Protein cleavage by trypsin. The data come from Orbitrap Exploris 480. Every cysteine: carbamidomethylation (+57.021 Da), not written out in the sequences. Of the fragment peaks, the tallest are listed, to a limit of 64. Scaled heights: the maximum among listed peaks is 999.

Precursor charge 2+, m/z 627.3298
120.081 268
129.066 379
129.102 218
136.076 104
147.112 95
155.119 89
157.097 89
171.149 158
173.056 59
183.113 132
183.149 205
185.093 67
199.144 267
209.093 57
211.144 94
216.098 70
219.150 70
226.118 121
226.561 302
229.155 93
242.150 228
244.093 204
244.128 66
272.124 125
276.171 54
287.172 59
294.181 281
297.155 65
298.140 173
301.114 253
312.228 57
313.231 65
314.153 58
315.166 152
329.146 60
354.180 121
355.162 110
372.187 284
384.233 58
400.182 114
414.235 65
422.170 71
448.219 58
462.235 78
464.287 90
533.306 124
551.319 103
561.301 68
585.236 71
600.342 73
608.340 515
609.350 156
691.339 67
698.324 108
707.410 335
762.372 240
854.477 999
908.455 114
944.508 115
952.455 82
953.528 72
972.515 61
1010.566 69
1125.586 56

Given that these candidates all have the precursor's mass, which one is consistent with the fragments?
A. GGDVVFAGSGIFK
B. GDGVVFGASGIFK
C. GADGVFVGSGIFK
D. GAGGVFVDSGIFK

Candidate C, GADGVFVGSGIFK. Tally of matched b and y ions: 6 for A, 6 for B, 13 for C and 6 for D.

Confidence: 99%
Fragment assignments: 147.112 (y1), 294.181 (y2), 464.287 (y4), 551.319 (y5), 608.340 (y6), 707.410 (y7), 854.477 (y8), 1010.566 (y10), 1125.586 (y11), 129.066 (b2), 244.093 (b3), 301.114 (b4), 400.182 (b5), 129.102 (y1-H2O), 276.171 (y2-H2O), 533.306 (y5-H2O), 216.098 (a3), 372.187 (a5), 157.097 (GV internal), 173.056 (DG internal), 226.118 (VGS-H2O internal), 244.128 (VGS internal), 272.124 (DGV internal), 315.166 (GSGI internal), 120.081 (F immonium)